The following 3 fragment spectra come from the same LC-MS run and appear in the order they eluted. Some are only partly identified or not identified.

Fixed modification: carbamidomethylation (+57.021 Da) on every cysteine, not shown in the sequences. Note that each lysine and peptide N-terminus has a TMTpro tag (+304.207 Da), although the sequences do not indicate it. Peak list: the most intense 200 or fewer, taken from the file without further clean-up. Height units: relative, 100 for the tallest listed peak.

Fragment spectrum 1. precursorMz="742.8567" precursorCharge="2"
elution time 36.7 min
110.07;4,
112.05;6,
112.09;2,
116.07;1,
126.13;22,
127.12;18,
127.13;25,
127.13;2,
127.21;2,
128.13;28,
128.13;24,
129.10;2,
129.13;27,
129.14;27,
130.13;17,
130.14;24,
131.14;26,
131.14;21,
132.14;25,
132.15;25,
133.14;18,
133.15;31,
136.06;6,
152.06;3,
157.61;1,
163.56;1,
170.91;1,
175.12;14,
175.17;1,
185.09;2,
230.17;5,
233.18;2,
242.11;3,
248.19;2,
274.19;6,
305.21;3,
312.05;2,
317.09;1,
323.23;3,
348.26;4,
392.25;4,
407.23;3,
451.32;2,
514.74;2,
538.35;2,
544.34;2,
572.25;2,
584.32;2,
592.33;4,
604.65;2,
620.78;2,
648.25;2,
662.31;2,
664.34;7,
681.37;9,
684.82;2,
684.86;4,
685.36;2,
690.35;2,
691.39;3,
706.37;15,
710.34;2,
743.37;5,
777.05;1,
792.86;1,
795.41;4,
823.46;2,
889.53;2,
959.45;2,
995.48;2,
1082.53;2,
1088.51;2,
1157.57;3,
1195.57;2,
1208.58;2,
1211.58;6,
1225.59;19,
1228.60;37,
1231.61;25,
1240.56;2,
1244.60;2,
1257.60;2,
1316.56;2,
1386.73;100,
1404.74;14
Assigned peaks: y_1 = 175.12, y_2 = 274.19, b_1 = 392.25, b_3 = 592.33, b_4 = 706.37, y_6-H3PO4 = 584.32, y_7-H3PO4 = 681.37, y_8-H3PO4 = 795.41, R-NH3 immonium = 112.09, cleaved tag = 305.21, reporter = 126.13, reporter = 127.12, reporter = 127.13, reporter = 127.13, reporter = 128.13, reporter = 128.13, reporter = 129.13, reporter = 129.14, reporter = 130.13, reporter = 130.14, reporter = 131.14, reporter = 131.14, reporter = 132.14, reporter = 132.15, reporter = 133.14, reporter = 133.15
Peptide matches:
- SAENPPSGS(ph)VR (possible)
- SAENPPS(ph)GSVR (possible)

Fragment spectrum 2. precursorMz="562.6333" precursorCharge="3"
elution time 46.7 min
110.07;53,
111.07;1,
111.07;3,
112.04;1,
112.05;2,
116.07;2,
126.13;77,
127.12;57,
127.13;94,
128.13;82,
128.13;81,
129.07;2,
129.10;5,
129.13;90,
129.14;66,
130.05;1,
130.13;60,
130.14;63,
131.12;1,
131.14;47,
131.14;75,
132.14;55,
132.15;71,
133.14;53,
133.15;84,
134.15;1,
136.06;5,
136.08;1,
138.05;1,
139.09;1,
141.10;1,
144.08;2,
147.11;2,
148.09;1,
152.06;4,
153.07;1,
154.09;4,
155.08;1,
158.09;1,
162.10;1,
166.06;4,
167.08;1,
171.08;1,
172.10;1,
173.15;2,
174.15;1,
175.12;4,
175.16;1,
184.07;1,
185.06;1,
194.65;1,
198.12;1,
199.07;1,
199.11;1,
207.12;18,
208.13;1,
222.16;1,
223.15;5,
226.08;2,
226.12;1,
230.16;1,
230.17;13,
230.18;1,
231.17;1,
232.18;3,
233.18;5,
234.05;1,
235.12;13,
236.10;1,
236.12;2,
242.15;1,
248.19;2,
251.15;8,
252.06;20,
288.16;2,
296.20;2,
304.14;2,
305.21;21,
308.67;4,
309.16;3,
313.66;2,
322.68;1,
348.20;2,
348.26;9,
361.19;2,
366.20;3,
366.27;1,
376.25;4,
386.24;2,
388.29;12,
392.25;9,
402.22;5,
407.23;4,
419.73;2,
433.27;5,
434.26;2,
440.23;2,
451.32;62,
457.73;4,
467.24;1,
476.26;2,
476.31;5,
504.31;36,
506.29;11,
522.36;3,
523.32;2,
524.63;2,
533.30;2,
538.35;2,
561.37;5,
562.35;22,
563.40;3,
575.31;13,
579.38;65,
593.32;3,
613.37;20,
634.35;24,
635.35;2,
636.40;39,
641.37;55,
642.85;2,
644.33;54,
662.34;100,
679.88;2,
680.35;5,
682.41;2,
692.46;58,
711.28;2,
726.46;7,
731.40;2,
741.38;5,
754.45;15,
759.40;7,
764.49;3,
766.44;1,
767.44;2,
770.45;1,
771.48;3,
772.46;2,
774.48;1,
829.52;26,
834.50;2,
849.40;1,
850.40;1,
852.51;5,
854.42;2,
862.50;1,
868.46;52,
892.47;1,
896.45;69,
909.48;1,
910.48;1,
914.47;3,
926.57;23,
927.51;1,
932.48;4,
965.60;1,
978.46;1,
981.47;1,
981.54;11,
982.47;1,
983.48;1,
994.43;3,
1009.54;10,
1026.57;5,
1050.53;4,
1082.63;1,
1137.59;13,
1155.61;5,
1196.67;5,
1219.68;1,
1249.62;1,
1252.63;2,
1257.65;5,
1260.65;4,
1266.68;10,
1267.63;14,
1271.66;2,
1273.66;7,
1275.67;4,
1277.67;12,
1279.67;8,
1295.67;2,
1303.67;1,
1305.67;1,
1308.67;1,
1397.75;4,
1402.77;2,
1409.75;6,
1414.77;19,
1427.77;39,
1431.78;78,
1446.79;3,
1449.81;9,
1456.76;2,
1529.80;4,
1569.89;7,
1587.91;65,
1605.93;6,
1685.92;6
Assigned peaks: y_1 = 451.32, y_2 = 579.38, y_3 = 692.46, y_4 = 829.52, y_5 = 926.57, b_1 = 392.25, b_2 = 506.29, b_3 = 593.32, b_6 = 994.43, y_2-H2O = 561.37, y_7-H3PO4 = 1082.63, y_8-H3PO4 = 1196.67, b_3-H2O = 575.31, b_4-H3PO4 = 662.34, b_5-H3PO4 = 759.40, b_6-H3PO4 = 896.45, b_7-H3PO4 = 1009.54, b_8-H3PO4 = 1137.59, int PHL = 348.20, int PHLQ = 476.26, H immonium = 110.07, cleaved tag = 305.21, reporter = 126.13, reporter = 127.12, reporter = 127.13, reporter = 128.13, reporter = 128.13, reporter = 129.13, reporter = 129.14, reporter = 130.13, reporter = 130.14, reporter = 131.14, reporter = 131.14, reporter = 132.14, reporter = 132.15, reporter = 133.14, reporter = 133.15, reporter = 134.15, H immonium isotope = 111.07
Peptide matches:
- SNSS(ph)PHLQK (likely)
- SNS(ph)SPHLQK (unlikely)

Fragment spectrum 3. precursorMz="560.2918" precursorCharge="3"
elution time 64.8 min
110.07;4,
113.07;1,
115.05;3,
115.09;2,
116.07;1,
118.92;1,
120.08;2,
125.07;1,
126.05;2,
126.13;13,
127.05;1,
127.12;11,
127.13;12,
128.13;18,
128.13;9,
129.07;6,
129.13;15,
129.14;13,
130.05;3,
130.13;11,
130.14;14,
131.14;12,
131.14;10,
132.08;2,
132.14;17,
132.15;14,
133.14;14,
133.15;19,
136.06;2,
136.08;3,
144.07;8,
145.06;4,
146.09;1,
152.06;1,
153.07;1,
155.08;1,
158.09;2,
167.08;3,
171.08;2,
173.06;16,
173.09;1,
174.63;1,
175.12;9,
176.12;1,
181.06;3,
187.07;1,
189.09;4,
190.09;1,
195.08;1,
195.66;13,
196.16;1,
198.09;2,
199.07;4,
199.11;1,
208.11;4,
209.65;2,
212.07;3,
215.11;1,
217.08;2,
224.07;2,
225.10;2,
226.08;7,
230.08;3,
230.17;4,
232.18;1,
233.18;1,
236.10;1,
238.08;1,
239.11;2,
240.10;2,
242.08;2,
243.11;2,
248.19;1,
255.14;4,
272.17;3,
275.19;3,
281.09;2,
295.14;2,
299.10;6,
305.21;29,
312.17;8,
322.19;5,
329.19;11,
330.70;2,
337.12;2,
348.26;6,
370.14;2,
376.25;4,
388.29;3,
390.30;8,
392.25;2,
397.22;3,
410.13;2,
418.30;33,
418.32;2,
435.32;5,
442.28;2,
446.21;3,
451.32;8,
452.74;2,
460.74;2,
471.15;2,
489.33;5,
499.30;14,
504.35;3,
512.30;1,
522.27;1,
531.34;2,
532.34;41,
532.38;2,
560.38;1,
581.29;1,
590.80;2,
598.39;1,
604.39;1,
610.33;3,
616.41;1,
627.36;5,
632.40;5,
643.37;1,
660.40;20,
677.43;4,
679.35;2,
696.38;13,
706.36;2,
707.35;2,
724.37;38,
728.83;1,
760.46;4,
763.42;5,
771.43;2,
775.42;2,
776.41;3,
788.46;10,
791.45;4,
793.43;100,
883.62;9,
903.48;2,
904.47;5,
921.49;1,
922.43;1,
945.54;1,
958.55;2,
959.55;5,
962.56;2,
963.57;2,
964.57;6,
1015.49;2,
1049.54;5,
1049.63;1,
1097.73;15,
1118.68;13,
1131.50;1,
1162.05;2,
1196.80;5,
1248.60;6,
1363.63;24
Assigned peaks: y_1 = 175.12, y_2 = 272.17, y_3 = 329.19, y_4 = 442.28, y_5 = 499.30, y_6 = 627.36, y_8++ = 446.21, b_1 = 418.30, b_2 = 532.34, b_3 = 660.40, b_4 = 788.46, y_1-NH3 = 158.09, y_2-NH3 = 255.14, y_3-NH3 = 312.17, y_6-NH3 = 610.33, y_7-H3PO4 = 696.38, y_8-H3PO4 = 793.43, y_8-H3PO4++ = 397.22, y_9-H3PO4 = 921.49, b_3-NH3 = 643.37, b_4-NH3 = 771.43, a_1 = 390.30, a_2 = 504.35, a_3 = 632.40, a_4 = 760.46, int GP = 155.08, int NQ-CO = 215.11, int NQ = 243.11, cleaved tag = 305.21, reporter = 126.13, reporter = 127.12, reporter = 127.13, reporter = 128.13, reporter = 128.13, reporter = 129.13, reporter = 129.14, reporter = 130.13, reporter = 130.14, reporter = 131.14, reporter = 131.14, reporter = 132.14, reporter = 132.15, reporter = 133.14, reporter = 133.15, y_1 isotope = 176.12
Peptide matches:
- LNQQPS(ph)QGLGPR (confident)
Chemical formula: C62[13C]7H117N20[15N]2O24P
Calculated monoisotopic mass: 1677.8524 Da
Precursor mass error: +0.7 ppm
Intensity explained: 58%
Stretches of unproven order: P5-S6

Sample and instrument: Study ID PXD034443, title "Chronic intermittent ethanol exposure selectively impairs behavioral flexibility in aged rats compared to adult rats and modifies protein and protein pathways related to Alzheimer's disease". In terms of species, the sample is from Rattus norvegicus. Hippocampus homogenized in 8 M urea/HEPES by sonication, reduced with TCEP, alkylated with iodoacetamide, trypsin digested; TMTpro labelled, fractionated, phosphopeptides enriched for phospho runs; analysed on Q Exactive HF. Enzymatic digestion was performed using trypsin. The mass spectrometer used for acquisition was Q Exactive HF.